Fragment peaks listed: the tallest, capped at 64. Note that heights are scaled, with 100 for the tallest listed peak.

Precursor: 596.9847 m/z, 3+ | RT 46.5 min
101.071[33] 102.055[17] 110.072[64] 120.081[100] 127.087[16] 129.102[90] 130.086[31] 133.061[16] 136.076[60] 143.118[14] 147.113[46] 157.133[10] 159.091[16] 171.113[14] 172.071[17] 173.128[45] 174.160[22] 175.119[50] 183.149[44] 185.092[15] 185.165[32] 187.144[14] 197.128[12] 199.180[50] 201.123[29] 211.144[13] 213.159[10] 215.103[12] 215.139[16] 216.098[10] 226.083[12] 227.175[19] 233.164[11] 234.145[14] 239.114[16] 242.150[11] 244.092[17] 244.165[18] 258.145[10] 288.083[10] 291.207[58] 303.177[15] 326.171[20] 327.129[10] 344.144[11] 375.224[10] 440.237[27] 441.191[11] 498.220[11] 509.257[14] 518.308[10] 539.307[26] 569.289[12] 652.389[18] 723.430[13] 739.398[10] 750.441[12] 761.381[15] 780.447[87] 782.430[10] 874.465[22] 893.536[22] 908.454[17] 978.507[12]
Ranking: {"PLDDGVGNQLGALVHQR": 0.99}
Modifications: none
Chemical formula: C76H125N25O25
Calculated mass: 1787.9278 Da
Error: +2.5 ppm
Intensity explained: 31%
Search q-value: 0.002
Protein: Far upstream element-binding protein 3 (FUBP3, Q96I24)
Protein's organism: Homo sapiens
Order taken from the database: P1-L2, D4-G5, V6-Q9
Ion assignments: 101.071: Q immonium, 110.072: H immonium, 175.119: y1, 183.149: a2, 211.144: b2, 242.150: int(LGA), 288.083: int(DDG), 303.177: y2, 326.171: b3, 344.144: int(LDD), 440.237: y3, 498.220: b5, 539.307: y4, 652.389: y5, 723.430: y6, 780.447: y7, 893.536: y8

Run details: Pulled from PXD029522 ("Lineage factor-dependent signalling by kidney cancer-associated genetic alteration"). Origin (species): Homo sapiens. Digestion: trypsin. Instrument: Q Exactive (fragmentation by HCD).